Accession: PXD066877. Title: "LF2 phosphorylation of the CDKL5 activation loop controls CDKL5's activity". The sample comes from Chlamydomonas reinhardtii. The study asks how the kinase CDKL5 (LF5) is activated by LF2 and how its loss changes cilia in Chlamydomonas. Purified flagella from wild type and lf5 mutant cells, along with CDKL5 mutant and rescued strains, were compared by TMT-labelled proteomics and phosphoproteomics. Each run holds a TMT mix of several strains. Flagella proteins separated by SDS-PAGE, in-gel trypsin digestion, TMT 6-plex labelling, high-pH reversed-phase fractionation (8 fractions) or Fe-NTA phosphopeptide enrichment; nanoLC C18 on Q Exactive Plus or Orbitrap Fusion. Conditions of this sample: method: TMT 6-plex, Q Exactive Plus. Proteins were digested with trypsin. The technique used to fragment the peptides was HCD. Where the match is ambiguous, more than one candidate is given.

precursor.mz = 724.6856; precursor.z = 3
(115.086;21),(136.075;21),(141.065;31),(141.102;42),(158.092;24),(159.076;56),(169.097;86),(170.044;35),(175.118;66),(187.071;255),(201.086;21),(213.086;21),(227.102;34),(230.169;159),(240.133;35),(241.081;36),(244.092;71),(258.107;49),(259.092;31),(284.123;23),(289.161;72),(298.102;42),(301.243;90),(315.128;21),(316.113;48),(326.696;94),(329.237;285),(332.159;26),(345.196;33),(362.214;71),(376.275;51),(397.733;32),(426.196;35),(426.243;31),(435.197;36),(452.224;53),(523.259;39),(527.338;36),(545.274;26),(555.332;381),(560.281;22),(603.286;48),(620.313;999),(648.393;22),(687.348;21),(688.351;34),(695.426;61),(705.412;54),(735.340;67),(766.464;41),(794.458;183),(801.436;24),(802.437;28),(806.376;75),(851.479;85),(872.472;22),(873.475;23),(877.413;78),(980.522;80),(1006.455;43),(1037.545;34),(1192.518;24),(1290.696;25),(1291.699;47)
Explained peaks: 175.118: y1 +R, 289.161: y3 +GG, 452.224: y4 +Y, 523.259: y5 +A, 620.313: y6 +P, 735.340: y7 +D, 806.376: y8 +A, 877.413: y9 +A, 1006.455: y10 +E, 1192.518: y12 +GE, 329.237: b1 +[+229.1629]-V, 555.332: b3 +PE, 794.458: b6 +PAA, 851.479: b7 +G, 980.522: b8 +E, 1037.545: b9 +G, 158.092: y1-NH3, 435.197: y4-NH3, 603.286: y6-NH3, 705.412: b5-H2O, 301.243: a1, 527.338: a3, 766.464: a6, 141.102: int(PA-CO), 159.076: int(GE-CO), 169.097: int(PA), 187.071: int(GE), 201.086: int(EA), 213.086: int(DP), 227.102: int(PE), 240.133: int(PAA), 241.081: int(EE-H2O), 244.092: int(GEG), 258.107: int(AGE), 259.092: int(EE), 284.123: int(ADP), 298.102: int(EGE-H2O), 315.128: int(AGEG), 316.113: int(EGE), 332.159: int(PAY), 426.196: int(PAAGE), 136.075: imm Y, 230.169: cleaved tag
Candidates:
* [+229.1629]-VPEPAAGEGEEAADPAYGGR, very high
Formula: C90[13C]4H143N24[15N]O34; Calculated mass: 2171.0334 Da; Cleavages seen: 15 of 19; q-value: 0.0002; Precursor neutral mass: 2171.035 Da; Residues the ladder does not order: P2-E3, P4-A6